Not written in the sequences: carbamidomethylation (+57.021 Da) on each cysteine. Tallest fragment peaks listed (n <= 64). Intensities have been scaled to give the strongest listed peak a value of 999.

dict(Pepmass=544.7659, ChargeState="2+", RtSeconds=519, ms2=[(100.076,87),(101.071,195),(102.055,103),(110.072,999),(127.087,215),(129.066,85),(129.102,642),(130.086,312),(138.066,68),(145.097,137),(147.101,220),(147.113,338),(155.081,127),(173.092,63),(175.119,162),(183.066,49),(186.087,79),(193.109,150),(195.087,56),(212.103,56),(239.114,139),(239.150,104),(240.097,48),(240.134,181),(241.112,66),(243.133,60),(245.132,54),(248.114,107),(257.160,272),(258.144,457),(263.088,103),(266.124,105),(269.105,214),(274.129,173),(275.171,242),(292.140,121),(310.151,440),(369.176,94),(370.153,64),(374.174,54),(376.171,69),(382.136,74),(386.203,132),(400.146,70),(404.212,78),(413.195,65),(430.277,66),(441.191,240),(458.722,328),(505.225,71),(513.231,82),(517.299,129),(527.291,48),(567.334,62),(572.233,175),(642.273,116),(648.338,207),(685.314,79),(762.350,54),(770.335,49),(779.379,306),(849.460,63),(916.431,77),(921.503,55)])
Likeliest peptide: ATHMMLEQK
P(correct): 99%
Could also be: none in contention
Molecular formula: C45H77N13O14S2; Calculated mass: 1087.5154 Da; Precursor mass error: +1.7 ppm; Share of listed intensity explained: 73%; Cleavages seen: 7 of 8; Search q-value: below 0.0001; Protein: Cilia- and flagella-associated protein 45 (CFAP45, A8I9E8); Position in protein: 136-144; Taxon: Chlamydomonas reinhardtii; Measured neutral mass: 1087.517 Da
Peaks accounted for: {"y1": 147.113, "y2": 275.171, "y3": 404.212, "y4": 517.299, "y5": 648.338, "y6": 779.379, "y7": 916.431, "y7 2+": 458.722, "b2": 173.092, "b3": 310.151, "b4": 441.191, "b5": 572.233, "b6": 685.314, "y1-H2O": 129.102, "y1-NH3": 130.086, "y2-H2O": 257.160, "y2-NH3": 258.144, "y3-H2O": 386.203, "y6-NH3": 762.350, "b2-H2O": 155.081, "b3-H2O": 292.140, "a2": 145.097, "a4": 413.195, "internal-TH": 239.114, "internal-HM-CO": 241.112, "internal-LE": 243.133, "internal-ML": 245.132, "internal-MM": 263.088, "internal-HM": 269.105, "internal-THM": 370.153, "internal-MLE": 374.174, "internal-MML": 376.171, "internal-HMM": 400.146, "internal-HMML": 513.231, "imm Q": 101.071, "imm E": 102.055, "imm H": 110.072}

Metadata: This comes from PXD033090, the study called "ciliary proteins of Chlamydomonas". Derived from Chlamydomonas reinhardtii. Recorded for this sample: strain: 21gr (CC-1690, mt+); genotype: wild type; material: cilia. Cleaved with trypsin. Acquired on Q Exactive HF with HCD.